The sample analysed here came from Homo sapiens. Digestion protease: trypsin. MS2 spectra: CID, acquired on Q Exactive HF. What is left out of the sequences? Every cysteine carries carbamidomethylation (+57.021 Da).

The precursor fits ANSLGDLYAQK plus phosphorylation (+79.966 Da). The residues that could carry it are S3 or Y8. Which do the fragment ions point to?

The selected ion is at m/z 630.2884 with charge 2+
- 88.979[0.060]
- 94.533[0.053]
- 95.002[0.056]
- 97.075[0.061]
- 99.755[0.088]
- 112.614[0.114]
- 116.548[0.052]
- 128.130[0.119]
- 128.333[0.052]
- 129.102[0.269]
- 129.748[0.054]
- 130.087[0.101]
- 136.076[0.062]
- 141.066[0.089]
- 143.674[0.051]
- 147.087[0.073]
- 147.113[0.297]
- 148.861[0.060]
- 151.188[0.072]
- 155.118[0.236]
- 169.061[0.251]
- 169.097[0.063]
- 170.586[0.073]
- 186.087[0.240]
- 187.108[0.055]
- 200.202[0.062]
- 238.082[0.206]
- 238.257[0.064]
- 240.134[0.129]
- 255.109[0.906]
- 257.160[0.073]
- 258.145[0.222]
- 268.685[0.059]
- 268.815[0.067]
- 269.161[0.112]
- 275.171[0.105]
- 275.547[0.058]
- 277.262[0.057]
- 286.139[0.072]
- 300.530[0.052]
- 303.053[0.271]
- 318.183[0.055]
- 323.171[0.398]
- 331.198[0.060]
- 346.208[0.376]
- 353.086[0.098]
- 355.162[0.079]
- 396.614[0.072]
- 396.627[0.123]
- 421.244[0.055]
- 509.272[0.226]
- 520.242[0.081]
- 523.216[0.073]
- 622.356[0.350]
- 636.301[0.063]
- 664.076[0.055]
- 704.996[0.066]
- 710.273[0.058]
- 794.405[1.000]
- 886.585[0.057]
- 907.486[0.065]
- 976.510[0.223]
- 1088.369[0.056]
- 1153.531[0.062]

A modification at S3 accounts for y4 at 509.272, y5 at 622.356 and y7 at 794.405, whereas one at Y8 does not. The modified residue is S3: ANS[+79.9663]LGDLYAQK.

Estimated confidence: 0.99
Fragment matches: y1-H2O 129.102, y1-NH3 130.087, imm Y 136.076, y1 147.113, b2-NH3 169.061, b2 186.087, b3-H3PO4 255.109, y2-H2O 257.160, y2-NH3 258.145, y2 275.171, internal LGD 286.139, y3 346.208, b3 353.086, y4 509.272, y5 622.356, y7 794.405, y8 907.486, y9-H3PO4 976.510